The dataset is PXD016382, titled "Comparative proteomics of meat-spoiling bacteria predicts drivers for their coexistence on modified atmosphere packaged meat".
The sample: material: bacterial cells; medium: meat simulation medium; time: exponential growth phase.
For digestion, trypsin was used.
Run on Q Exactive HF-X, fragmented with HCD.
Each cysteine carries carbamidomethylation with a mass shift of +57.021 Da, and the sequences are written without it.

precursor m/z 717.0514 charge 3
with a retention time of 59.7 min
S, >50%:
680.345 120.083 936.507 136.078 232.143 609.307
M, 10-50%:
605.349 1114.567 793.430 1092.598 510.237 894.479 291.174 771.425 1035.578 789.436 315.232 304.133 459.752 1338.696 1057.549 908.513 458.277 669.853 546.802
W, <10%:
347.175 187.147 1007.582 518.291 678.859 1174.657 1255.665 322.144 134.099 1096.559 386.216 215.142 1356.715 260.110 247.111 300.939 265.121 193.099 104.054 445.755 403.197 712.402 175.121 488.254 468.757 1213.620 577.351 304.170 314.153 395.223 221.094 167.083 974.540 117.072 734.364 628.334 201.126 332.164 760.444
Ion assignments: F immonium at 120.083 | Y immonium at 136.078 | y1+ at 175.121 | TI-CO internal at 187.147 | GY-CO internal at 193.099 | TI internal at 215.142 | GY internal at 221.094 | y2+ at 232.143 | y4-NH3++ at 247.111 | YT internal at 265.121 | GYT-H2O internal at 304.133 | FVG internal at 304.170 | GYT internal at 322.144 | y6-NH3++ at 332.164 | y3+ at 347.175 | b7-H2O++ at 386.216 | b7++ at 395.223 | b4+ at 458.277 | b8-H2O++ at 459.752 | b8++ at 468.757 | PSFVG internal at 488.254 | y4+ at 510.237 | b9++ at 518.291 | b10++ at 546.802 | a5+ at 577.351 | b5+ at 605.349 | y5+ at 609.307 | b11++ at 628.334 | b12-H2O++ at 669.853 | b12++ at 678.859 | y6+ at 680.345 | b7-H2O+ at 771.425 | b7+ at 789.436 | y7+ at 793.430 | y8+ at 894.479 | a8+ at 908.513 | b8+ at 936.507 | a9+ at 1007.582 | b9+ at 1035.578 | y9+ at 1057.549 | b10+ at 1092.598 | y10-H2O+ at 1096.559 | y10+ at 1114.567 | b11+ at 1255.665 | b12-H2O+ at 1338.696 | b12+ at 1356.715
Top candidate: RSTIFPSFVGYTIAVYDGR
Confidence: confident
Other contenders: n/a
Elemental formula: C100H149N25O28; Monoisotopic mass: 2148.1004 Da; Explained intensity: 88%; Backbone bonds with an ion: 14 of 18; Measured neutral mass: 2148.132 Da